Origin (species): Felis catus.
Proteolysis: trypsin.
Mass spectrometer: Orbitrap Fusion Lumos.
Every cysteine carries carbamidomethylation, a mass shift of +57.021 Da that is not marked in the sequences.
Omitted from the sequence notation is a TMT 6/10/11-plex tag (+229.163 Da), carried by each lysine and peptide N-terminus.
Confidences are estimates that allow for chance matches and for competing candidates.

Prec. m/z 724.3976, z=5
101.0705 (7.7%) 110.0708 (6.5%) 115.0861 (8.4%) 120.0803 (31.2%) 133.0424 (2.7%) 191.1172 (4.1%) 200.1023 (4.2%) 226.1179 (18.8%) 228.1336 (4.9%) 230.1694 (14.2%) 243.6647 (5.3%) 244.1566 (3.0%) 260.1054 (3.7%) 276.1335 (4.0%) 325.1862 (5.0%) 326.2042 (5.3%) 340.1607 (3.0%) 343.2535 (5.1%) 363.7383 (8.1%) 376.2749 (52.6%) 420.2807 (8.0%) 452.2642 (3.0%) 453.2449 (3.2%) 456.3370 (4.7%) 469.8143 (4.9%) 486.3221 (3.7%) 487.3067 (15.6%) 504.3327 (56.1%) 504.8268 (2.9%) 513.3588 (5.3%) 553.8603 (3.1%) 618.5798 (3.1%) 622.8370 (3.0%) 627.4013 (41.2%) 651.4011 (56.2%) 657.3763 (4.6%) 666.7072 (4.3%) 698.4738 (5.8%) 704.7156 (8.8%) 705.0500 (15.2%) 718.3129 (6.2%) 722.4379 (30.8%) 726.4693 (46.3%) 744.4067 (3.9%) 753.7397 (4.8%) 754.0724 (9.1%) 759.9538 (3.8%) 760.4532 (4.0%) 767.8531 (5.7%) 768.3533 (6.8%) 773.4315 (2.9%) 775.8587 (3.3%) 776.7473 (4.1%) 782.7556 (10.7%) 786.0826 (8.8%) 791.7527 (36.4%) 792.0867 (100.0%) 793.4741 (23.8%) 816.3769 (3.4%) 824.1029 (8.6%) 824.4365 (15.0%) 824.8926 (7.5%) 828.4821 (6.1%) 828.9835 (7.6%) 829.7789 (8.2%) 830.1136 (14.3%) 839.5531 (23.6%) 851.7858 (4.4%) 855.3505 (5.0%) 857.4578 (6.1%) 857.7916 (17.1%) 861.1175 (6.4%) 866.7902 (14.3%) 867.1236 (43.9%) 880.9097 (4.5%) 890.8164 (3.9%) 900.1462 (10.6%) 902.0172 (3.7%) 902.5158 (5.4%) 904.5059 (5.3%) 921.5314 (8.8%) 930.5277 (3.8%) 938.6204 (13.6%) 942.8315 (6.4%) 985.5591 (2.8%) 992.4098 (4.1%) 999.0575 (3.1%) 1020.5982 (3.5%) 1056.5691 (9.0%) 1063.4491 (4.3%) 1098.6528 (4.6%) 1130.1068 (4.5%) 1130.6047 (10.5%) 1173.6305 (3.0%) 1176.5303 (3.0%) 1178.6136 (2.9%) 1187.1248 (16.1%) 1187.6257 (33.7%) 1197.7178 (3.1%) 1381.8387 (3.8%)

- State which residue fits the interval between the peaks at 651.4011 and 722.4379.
  The gap equals 71.0368 and corresponds to alanine (A), which has a residue mass of 71.0371.

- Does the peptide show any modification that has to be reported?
  No, none to report.

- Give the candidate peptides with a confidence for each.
  LLGNVLVCVLAHHFGHDFNPQVQAAFQK - 99%

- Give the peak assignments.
  - b19³⁺ iso1, 792.09
- y3, 651.40
- y2, 504.33
- y1, 376.27
- b5, 726.47
- b4, 627.40
- b19³⁺, 791.75
- b19²⁺ iso1, 1187.63
- imm(F), 120.08
- y4, 722.44
- y5, 793.47
- b6, 839.55
- PQ internal, 226.12
- b19²⁺, 1187.12
- y2-NH3, 487.31
- b17³⁺ iso1, 705.05
- b20³⁺ iso1, 824.44
- b21³⁺, 866.79
- tag ion, 230.17
- b7, 938.62
- b18²⁺ iso1, 1130.60
- b18³⁺ iso1, 754.07
- b17²⁺, 1056.57
- b17³⁺, 704.72
- y6, 921.53
- b20³⁺, 824.10
- imm(Q), 101.07
- b13²⁺ iso1, 828.98
- imm(H), 110.07
- b13²⁺, 828.48
- a5, 698.47
- b14²⁺ iso1, 902.52
- b3, 513.36
- y3²⁺, 326.20
- y6-NH3, 904.51
- b1, 343.25
- PQV internal, 325.19
- QV internal, 228.13
- b18³⁺, 753.74
- b2, 456.34
- b8, 1098.65
- b18²⁺, 1130.11
- QA internal, 200.10
- b12²⁺ iso1, 760.45
- FQ internal, 276.13
- b15²⁺, 930.53
- b11, 1381.84
- b12²⁺, 759.95
- VC internal, 260.11
- b14²⁺, 902.02
- y2-H2O, 486.32
- y7, 1020.60
- PQVQ internal, 453.24
- b16²⁺, 999.06
- b9, 1197.72
- NPQ internal, 340.16
- y2-NH3²⁺, 244.16
- b19-NH3²⁺, 1178.61
- imm(C(cam)), 133.04

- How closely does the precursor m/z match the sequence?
  The calculated value is m/z 724.3972, and the resulting error is +0.6 ppm.

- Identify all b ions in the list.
  b1, b2, b3, b4, b5, b6, b7, b8, b9, b11, b12, b13, b14, b15, b16, b17, b18, b19, b20 and b21.